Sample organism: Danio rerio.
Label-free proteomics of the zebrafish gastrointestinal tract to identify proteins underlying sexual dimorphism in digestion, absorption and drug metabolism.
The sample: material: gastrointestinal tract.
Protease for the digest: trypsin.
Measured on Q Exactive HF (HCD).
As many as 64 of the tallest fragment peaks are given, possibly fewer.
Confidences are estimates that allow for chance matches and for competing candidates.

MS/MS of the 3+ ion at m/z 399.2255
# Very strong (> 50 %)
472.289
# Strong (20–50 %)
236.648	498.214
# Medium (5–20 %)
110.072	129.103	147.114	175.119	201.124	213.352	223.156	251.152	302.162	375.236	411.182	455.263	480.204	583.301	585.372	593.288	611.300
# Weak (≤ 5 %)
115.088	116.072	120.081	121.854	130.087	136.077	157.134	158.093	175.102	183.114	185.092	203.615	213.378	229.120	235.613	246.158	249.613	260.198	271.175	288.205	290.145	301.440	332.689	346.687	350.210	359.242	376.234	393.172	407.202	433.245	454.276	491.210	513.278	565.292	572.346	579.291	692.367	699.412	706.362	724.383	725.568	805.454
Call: HLC(cam)SLLPSIR - 0.99
Modified residues: carbamidomethylation on C3; Chemical formula: C52H90N16O14S; Theoretical neutral mass: 1194.6543 Da; Cleavages seen: 8 of 9; Precursor neutral mass: 1194.655 Da; Stretches of unproven order: H1-L2
Ion assignments: {"175.119": "y1+", "288.205": "y2+", "375.236": "y3+", "472.289": "y4+", "236.648": "y4++", "585.372": "y5+", "251.152": "b2+", "411.182": "b3+", "498.214": "b4+", "249.613": "b4++", "611.300": "b5+", "724.383": "b6+", "158.093": "y1-NH3+", "271.175": "y2-NH3+", "454.276": "y4-H2O+", "455.263": "y4-NH3+", "393.172": "b3-H2O+", "480.204": "b4-H2O+", "593.288": "b5-H2O+", "223.156": "a2+", "583.301": "a5+", "183.114": "internal-SL-H2O", "185.092": "internal-PS", "201.124": "internal-SL", "110.072": "H immonium"}